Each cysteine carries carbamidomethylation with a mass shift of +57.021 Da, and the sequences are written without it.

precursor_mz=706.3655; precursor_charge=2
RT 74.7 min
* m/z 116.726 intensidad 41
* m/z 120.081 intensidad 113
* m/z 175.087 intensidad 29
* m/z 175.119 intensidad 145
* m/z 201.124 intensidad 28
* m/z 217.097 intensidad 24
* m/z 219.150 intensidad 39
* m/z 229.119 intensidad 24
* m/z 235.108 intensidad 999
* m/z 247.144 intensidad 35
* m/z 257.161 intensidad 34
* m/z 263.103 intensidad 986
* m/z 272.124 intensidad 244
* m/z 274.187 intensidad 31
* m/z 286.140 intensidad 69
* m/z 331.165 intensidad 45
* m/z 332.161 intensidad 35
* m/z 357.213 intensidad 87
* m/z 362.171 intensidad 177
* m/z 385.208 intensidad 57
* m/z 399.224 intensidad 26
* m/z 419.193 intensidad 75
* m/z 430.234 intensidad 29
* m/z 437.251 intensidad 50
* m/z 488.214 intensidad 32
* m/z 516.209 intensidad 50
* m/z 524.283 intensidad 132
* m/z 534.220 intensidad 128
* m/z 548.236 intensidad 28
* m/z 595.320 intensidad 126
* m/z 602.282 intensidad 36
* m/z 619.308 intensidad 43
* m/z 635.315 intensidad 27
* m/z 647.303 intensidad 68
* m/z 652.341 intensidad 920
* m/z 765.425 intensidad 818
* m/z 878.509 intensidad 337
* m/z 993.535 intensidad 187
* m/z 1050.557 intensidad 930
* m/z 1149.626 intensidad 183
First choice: DFVGDIIGASYVR
Probability correct: 0.99
Also possible: none found
Mods: none
Share of listed intensity explained: 95%
Bond coverage: 11 of 12
Precursor neutral mass: 1410.716 Da
Ions assigned: 120.081: F immonium | 175.119: y1 | 201.124: int(DI-CO) | 219.150: int(FV-CO) | 229.119: int(DI) | 235.108: a2 | 247.144: int(FV) | 257.161: y2-NH3 | 263.103: b2 | 272.124: int(VGD) | 274.187: y2 | 286.140: int(GDI) | 362.171: b3 | 385.208: int(VGDI) | 399.224: int(GDII) | 419.193: b4 | 437.251: y3 | 516.209: b5-H2O | 524.283: y4 | 534.220: b5 | 595.320: y5 | 619.308: a6 | 635.315: y6-NH3 | 647.303: b6 | 652.341: y6 | 765.425: y7 | 878.509: y8 | 993.535: y9 | 1050.557: y10 | 1149.626: y11

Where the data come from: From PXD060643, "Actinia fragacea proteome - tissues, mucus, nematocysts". The sample material stems from Actinia fragacea. Sample details: extract: SDT buffer protein extract, trypsin digest. Digestion protease: trypsin. The spectra come from Q Exactive HF, and fragmentation was by HCD.